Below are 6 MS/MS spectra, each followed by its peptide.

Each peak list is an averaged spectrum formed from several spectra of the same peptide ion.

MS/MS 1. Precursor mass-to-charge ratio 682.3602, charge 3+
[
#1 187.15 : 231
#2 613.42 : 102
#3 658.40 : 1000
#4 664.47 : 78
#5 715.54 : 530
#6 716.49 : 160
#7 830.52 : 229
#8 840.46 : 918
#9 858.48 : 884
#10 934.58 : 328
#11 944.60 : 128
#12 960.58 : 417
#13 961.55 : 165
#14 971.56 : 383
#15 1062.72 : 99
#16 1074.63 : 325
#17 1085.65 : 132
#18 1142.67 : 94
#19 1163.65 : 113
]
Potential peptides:
* REGEWLSLNGSTGEVILGK (90%)
Molecular formula: C89H145N25O30 | Monoisotopic mass: 2044.0589 Da | Matched intensity: 87%
Matched peaks: 715.54: y7; 960.58: y10; 1074.63: y11; 858.48: b7; 971.56: b8; 1085.65: b9; 1142.67: b10; 187.15: y2-NH3; 840.46: b7-H2O; 830.52: a7; 658.40: b5 or y6; 716.49: y7 13C; 961.55: y10 13C

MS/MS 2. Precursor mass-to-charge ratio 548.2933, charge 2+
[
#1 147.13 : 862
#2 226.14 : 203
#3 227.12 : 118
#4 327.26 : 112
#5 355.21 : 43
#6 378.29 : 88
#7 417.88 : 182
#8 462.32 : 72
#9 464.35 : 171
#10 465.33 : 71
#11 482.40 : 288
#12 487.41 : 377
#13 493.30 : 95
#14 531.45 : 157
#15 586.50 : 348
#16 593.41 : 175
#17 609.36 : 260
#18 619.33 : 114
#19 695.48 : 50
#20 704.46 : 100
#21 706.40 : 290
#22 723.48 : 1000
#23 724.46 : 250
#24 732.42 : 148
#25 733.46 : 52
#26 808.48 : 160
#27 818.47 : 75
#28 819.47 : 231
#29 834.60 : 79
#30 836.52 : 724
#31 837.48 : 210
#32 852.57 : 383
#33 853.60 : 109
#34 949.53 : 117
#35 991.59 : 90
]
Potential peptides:
* NEEHVNLIK (99%)
Molecular formula: C47H78N14O16 | Monoisotopic mass: 1094.5720 Da | Matched intensity: 77%
Matched peaks: 147.13: y1; 487.41: y4; 586.50: y5; 723.48: y6; 852.57: y7; 609.36: b5; 836.52: b7; 949.53: b8; 834.60: y7-H2O; 417.88: y7-H2O²⁺; 226.14: b2-H2O; 355.21: b3-H2O; 493.30: b4-NH3; 818.47: b7-H2O; 819.47: b7-NH3; 695.48: a6; 808.48: a7; 706.40: b6-NH3 or y6-NH3; 724.46: y6 13C; 837.48: b7 13C; 853.60: y7 13C

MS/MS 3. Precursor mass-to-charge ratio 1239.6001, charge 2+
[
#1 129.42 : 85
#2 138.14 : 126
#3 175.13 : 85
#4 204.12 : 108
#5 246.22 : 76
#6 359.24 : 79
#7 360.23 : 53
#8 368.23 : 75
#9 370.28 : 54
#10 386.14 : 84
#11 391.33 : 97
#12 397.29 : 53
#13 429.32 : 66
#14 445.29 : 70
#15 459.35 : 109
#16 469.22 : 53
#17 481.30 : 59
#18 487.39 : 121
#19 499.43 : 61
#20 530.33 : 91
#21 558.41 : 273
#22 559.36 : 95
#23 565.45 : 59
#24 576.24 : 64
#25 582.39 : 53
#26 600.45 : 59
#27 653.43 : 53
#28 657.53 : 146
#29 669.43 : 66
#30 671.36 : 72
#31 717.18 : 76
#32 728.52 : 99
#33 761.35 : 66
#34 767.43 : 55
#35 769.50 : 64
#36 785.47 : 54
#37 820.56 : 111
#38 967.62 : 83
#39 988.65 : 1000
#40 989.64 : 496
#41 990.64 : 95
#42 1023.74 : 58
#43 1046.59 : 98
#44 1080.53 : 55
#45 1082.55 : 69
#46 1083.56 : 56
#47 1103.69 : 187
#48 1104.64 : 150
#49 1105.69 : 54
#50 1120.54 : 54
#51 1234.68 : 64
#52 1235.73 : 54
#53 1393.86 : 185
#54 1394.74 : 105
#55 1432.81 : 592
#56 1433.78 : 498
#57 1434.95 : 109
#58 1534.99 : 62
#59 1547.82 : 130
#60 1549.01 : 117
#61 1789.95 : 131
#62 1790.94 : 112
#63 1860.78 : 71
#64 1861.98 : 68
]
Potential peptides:
* LSGSATTAGGQDPTMDPAYVAQLAR (99%)
Molecular formula: C104H168N30O38S | Monoisotopic mass: 2477.1857 Da | Matched intensity: 64%
Matched peaks: 175.13: y1; 246.22: y2; 359.24: y3; 487.39: y4; 558.41: y5; 657.53: y6; 820.56: y7; 988.65: y9; 1103.69: y10; 1234.68: y11; 1432.81: y13; 717.18: y13²⁺; 1547.82: y14; 1789.95: y17; 1046.59: b12; 499.43: b6-H2O; 600.45: b7-H2O; 671.36: b8-H2O; 728.52: b9-H2O; 785.47: b10-H2O; 559.36: y5 13C; 989.64: y9 13C; 1104.64: y10 13C; 1235.73: y11 13C; 1433.78: y13 13C; 1549.01: y14 13C; 1790.94: y17 13C

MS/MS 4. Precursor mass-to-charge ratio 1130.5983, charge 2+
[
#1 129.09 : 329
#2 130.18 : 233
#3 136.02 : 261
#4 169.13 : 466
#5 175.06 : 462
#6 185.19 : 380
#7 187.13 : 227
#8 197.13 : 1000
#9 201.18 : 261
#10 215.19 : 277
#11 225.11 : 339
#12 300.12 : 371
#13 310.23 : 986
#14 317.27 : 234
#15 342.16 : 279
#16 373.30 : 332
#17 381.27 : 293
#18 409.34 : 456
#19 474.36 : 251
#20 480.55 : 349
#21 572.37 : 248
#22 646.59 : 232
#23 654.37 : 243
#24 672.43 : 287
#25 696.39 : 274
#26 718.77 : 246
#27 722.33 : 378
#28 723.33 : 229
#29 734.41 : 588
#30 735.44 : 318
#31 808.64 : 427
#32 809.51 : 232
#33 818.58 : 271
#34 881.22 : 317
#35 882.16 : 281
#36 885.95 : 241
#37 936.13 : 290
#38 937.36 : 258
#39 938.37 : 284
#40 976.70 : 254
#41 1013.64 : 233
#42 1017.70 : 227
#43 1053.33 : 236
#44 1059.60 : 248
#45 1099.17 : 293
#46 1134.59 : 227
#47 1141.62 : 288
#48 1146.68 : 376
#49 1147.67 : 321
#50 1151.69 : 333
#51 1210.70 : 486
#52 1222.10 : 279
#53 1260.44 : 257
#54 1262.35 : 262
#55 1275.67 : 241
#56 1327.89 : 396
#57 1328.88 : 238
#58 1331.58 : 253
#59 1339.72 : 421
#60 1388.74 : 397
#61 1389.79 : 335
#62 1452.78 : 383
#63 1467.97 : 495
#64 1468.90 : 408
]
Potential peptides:
* PVIVASQLLESM[Oxidation]IEYPTPTR (99%)
Molecular formula: C101H166N24O32S | Monoisotopic mass: 2259.1821 Da | Matched intensity: 37%
Matched peaks: 175.06: y1; 373.30: y3; 474.36: y4; 734.41: y6; 976.70: y8; 1210.70: y10; 1339.72: y11; 1452.78: y12; 197.13: b2; 310.23: b3; 409.34: b4; 480.55: b5; 808.64: b8; 169.13: a2; 381.27: a4; 136.02: imm Y; 735.44: y6 13C; 809.51: b8 13C

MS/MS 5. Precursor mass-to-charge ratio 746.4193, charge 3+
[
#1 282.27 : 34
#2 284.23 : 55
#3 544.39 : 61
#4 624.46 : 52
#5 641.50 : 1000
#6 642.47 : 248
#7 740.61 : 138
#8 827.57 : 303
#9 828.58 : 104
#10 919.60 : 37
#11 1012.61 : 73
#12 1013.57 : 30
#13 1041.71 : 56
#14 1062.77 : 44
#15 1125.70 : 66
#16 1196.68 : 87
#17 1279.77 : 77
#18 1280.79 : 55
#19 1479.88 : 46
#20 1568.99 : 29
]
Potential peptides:
* LSC[Carbamidomethyl]IDGRPILATLSVPVAAQR (90%)
Molecular formula: C97H169N29O29S | Monoisotopic mass: 2236.2362 Da | Matched intensity: 88%
Matched peaks: 544.39: y5; 641.50: y6; 827.57: y8; 1041.71: y10; 1062.77: y20²⁺; 1012.61: b9; 1125.70: b10; 1196.68: b11; 624.46: y6-NH3; 1279.77: b12-H2O; 1479.88: b14-H2O; 1568.99: a15; 642.47: y6 13C; 828.58: y8 13C; 1013.57: b9 13C

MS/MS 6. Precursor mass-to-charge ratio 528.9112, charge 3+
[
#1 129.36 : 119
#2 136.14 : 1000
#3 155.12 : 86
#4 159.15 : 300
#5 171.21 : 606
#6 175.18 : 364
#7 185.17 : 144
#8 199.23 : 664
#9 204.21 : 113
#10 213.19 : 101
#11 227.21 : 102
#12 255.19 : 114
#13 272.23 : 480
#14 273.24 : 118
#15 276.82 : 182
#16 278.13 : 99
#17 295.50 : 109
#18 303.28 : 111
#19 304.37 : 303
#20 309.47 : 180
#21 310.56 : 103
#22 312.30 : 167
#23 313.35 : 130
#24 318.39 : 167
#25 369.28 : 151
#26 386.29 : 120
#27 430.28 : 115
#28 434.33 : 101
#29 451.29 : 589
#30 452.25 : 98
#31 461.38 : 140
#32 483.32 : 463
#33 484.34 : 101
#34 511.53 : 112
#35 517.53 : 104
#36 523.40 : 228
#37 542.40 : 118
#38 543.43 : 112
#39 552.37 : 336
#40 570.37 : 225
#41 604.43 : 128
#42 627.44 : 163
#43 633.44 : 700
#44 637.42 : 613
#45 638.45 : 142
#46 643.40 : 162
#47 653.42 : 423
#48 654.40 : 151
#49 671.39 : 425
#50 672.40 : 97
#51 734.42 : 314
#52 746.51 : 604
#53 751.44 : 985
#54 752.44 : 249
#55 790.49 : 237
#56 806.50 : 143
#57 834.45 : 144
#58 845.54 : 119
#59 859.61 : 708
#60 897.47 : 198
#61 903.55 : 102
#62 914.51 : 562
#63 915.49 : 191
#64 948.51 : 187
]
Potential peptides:
* RDPNSTYNWFER (99%)
Molecular formula: C70H97N21O22 | Monoisotopic mass: 1583.7117 Da | Matched intensity: 52%
Matched peaks: 175.18: y1; 304.37: y2; 451.29: y3; 637.42: y4; 751.44: y5; 914.51: y6; 272.23: b2; 369.28: b3; 185.17: b3²⁺; 483.32: b4; 570.37: b5; 671.39: b6; 834.45: b7; 948.51: b8; 434.33: y3-NH3; 734.42: y5-NH3; 897.47: y6-NH3; 255.19: b2-NH3; 542.40: a5; 136.14: imm Y; 159.15: imm W; 452.25: y3 13C; 484.34: b4 13C; 638.45: y4 13C; 672.40: b6 13C; 752.44: y5 13C; 915.49: y6 13C

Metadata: The analysed material came from Zea mays. The experiment used HCD for fragmentation. MS2 resolution: low (0.5 m/z tolerance).